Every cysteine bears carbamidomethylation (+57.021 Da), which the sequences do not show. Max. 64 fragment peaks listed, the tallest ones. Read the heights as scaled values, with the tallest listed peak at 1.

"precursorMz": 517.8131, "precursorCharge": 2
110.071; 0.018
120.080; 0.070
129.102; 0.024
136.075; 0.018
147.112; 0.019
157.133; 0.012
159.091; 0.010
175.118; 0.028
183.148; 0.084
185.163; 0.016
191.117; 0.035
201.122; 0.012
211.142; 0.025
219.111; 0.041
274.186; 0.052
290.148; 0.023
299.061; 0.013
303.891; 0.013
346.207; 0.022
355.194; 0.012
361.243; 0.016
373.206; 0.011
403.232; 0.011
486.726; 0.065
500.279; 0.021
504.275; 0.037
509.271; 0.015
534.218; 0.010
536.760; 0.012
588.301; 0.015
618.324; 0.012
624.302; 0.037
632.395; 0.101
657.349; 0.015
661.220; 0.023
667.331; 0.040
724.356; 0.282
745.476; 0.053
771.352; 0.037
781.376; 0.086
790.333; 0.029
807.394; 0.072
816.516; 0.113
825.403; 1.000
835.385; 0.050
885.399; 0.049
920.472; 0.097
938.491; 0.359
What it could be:
#1 FAAILSATLK | 0.90
Modified residues: none
Matched intensity: 16%
Bonds covered: 5 of 9
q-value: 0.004
Precursor neutral mass: 1033.612 Da
Fragment assignments:
110.071; 0.018 ?
120.080; 0.070 imm. F
129.102; 0.024 y1-H2O
136.075; 0.018 ?
147.112; 0.019 y1
157.133; 0.012 ?
159.091; 0.010 ?
175.118; 0.028 ?
183.148; 0.084 ?
185.163; 0.016 ?
191.117; 0.035 a2
201.122; 0.012 ?
211.142; 0.025 ?
219.111; 0.041 b2
274.186; 0.052 ?
290.148; 0.023 b3
299.061; 0.013 ?
303.891; 0.013 ?
346.207; 0.022 ?
355.194; 0.012 ?
361.243; 0.016 y3
373.206; 0.011 ?
403.232; 0.011 b4
486.726; 0.065 ?
500.279; 0.021 ?
504.275; 0.037 ?
509.271; 0.015 ?
534.218; 0.010 ?
536.760; 0.012 ?
588.301; 0.015 ?
618.324; 0.012 ?
624.302; 0.037 ?
632.395; 0.101 y6
657.349; 0.015 ?
661.220; 0.023 ?
667.331; 0.040 ?
724.356; 0.282 ?
745.476; 0.053 y7
771.352; 0.037 ?
781.376; 0.086 ?
790.333; 0.029 ?
807.394; 0.072 ?
816.516; 0.113 y8
825.403; 1.000 ?
835.385; 0.050 ?
885.399; 0.049 ?
920.472; 0.097 ?
938.491; 0.359 ?

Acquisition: The sample analysed here came from Polytomella sp. SAG 198.80. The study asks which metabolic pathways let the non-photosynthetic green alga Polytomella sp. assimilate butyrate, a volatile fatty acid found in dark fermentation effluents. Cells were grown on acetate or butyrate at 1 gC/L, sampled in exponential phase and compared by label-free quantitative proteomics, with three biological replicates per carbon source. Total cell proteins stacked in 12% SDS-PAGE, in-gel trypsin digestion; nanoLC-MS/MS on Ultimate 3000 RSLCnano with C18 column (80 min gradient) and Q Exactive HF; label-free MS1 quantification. The sample: strain: SAG 198.80; material: cells; medium: HAP medium with acetate (1 gC/L); time: exponential growth phase. Protein digestion was performed with trypsin. Source instrument: Q Exactive HF.